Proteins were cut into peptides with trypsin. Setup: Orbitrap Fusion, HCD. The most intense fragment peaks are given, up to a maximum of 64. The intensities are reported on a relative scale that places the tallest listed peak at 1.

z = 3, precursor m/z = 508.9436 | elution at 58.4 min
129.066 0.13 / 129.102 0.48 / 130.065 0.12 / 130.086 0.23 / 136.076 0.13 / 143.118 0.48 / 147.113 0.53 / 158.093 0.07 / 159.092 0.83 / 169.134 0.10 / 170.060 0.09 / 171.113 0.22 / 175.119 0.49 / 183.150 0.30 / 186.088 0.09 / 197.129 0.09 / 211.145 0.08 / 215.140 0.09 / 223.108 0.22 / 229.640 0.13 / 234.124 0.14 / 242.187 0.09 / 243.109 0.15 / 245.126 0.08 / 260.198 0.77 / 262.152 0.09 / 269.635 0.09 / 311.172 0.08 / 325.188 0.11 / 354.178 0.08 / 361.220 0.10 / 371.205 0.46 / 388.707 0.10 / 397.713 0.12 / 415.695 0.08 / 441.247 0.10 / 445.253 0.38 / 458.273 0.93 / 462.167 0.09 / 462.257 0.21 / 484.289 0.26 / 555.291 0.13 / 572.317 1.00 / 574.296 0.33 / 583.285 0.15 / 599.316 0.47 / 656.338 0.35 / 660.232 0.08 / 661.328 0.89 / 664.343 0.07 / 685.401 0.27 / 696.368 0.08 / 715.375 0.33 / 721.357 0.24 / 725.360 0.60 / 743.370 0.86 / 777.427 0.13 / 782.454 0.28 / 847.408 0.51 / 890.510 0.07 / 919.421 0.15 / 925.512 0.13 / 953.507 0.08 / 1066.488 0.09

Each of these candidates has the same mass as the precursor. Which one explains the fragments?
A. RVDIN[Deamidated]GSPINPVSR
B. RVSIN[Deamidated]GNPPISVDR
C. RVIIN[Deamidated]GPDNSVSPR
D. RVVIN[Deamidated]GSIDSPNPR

The answer is A.

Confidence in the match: 99%
Fragment ions:
y1	175.119
y2	262.152
y3	361.220
y4	458.273
y4^2	229.640
y5	572.317
y6	685.401
y7	782.454
b3	371.205
b4	484.289
b5	599.316
b6	656.338
b7	743.370
b9	953.507
y1-17	158.093
y2-17	245.126
y4-17	441.247
y5-17	555.291
b3-17	354.178
b7-18	725.360
b11-17^2	574.296
a7	715.375
a9	925.512
internal-PV-28	169.134
internal-PI-28	183.150
internal-PV	197.129
internal-PI	211.145
internal-NPV	311.172
internal-PIN	325.188